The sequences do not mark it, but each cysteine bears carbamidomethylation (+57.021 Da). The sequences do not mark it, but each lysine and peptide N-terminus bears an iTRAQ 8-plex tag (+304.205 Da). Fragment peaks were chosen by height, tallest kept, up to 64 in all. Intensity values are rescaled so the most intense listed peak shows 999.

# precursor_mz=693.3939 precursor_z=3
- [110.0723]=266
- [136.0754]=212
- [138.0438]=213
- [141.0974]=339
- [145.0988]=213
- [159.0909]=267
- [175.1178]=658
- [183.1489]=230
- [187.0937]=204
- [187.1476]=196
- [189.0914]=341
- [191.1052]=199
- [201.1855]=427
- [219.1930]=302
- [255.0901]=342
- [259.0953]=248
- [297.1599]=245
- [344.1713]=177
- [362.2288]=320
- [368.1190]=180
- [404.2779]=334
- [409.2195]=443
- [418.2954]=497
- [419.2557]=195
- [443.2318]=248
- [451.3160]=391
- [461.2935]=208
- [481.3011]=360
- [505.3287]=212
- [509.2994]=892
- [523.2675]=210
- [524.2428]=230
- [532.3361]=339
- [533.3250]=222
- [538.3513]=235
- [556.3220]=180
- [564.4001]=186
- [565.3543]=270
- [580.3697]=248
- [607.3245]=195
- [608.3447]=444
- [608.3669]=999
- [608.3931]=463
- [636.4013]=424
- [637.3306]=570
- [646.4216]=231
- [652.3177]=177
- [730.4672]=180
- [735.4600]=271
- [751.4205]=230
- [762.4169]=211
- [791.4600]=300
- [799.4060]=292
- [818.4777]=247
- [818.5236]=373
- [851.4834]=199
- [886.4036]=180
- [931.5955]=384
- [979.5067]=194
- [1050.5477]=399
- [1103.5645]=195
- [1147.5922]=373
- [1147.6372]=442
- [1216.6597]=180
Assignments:
y1	175.1178
y3	409.2195
y4	524.2428
y5	637.3306
y8	979.5067
y9	1050.5477
y10	1147.5922
b1	362.2288
b2	509.2994
b3	608.3669
b5	818.5236
b6	931.5955
a2	481.3011
a3	580.3697
Top hit: GFVPLLPAQTILDFSR
Estimated confidence: 0.99
Lower-ranked matches: none
Mods: only the fixed ones; Cleavages seen: 11 of 15; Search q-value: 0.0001

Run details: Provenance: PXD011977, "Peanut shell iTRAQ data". Organism(s): Arachis hypogaea. Recorded for this sample: run type: fraction series; material: shell; extract: high-pH reversed-phase peptide fraction; itraq channels: mixed treatment conditions. The proteins had been digested by trypsin. The instrument in this experiment was TripleTOF 5600.